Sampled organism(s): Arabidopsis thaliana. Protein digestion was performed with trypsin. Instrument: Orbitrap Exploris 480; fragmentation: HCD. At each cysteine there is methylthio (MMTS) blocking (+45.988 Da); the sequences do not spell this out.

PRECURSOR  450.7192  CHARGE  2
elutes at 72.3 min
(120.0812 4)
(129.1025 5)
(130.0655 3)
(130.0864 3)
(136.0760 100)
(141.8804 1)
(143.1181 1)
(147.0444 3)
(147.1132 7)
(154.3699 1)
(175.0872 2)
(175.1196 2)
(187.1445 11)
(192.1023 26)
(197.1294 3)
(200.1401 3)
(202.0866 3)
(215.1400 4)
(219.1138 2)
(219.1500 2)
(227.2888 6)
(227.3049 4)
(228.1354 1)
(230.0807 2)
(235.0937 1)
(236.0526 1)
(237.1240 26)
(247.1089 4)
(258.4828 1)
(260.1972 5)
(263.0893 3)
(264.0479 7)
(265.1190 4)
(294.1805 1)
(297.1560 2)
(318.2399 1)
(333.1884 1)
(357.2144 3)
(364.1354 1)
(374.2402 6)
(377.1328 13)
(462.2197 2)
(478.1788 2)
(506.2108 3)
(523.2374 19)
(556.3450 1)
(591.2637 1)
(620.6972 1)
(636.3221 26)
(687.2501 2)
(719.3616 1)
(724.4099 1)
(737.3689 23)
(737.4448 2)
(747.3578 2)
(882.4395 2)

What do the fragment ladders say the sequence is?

The neutral mass of the precursor (m/z 450.7192, 2+) is 899.424 Da.

From the C-terminus, the y series, with water plus one proton (19.018) as its origin:
y1 147.1132: +128.0954 = K
y2 260.1972: +113.0840 = L/I
y3 374.2402: +114.0430 = N
y4 523.2374: +148.9972 = C(+45.99)
y5 636.3221: +113.0847 = L/I
y6 737.3689: +101.0468 = T
MH+ - last y ion: 163.06 = Y

Match = YTLCNLK, mass (calc.) = 899.424 Da. The ladders do not distinguish L from I.

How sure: almost certain
Assigned peaks: 129.1025 [y1-H2O+] | 130.0864 [y1-NH3+] | 136.0760 [immonium Y] | 147.1132 [y1+] | 187.1445 [internal-TL-CO] | 197.1294 [internal-TL-H2O] | 200.1401 [internal-NL-CO] | 215.1400 [internal-TL] | 228.1354 [internal-NL] | 235.0937 [internal-LC-CO] | 236.0526 [internal-CN-CO] | 237.1240 [a2+] | 247.1089 [b2-H2O+] | 260.1972 [y2+] | 263.0893 [internal-LC] | 264.0479 [internal-CN] | 265.1190 [b2+] | 357.2144 [y3-NH3+] | 364.1354 [internal-TLC] | 374.2402 [y3+] | 377.1328 [internal-LCN] | 478.1788 [internal-TLCN] | 506.2108 [y4-NH3+] | 523.2374 [y4+] | 636.3221 [y5+] | 719.3616 [y6-H2O+] | 737.3689 [y6+]